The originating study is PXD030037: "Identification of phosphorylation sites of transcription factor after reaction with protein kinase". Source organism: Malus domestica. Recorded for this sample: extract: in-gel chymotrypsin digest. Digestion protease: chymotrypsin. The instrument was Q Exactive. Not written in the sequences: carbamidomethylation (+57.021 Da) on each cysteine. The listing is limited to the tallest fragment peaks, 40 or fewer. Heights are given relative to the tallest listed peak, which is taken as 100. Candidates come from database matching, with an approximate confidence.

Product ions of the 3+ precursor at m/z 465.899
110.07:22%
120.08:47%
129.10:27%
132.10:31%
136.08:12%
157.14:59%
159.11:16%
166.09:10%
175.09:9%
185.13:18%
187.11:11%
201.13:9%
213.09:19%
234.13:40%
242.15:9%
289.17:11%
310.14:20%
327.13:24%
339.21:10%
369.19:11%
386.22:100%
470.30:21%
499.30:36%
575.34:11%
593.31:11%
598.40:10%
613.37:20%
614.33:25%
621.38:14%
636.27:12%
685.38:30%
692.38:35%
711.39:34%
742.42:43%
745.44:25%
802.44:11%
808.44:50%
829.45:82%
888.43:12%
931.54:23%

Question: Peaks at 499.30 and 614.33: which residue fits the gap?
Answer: The gap equals 115.03 and corresponds to aspartate (D), which has a residue mass of 115.03.

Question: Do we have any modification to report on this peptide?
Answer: Modifications to report: none.

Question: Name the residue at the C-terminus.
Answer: Arginine, R.

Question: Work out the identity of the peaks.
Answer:
ion	m/z
y3 +GGR	289.17
y4 +P	386.22
y5 +I	499.30
y6 +D	614.33
y7 +P	711.39
y8 +P	808.44
y4-NH3	369.19
a2	234.13
PPD internal	310.14
PDN internal	327.13
PDNPPD internal	636.27
immonium F	120.08

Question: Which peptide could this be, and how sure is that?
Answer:
1. NFPDNPPDIPGGR, probability 0.99

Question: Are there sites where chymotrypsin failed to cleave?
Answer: No site was missed.

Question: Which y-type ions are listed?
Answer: y3, y4, y5, y6, y7 and y8.

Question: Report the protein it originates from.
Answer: AP2 domain class transcription factor (AP2D6, D5L0Z0), residues 90 to 102 (shared; other genes: 3).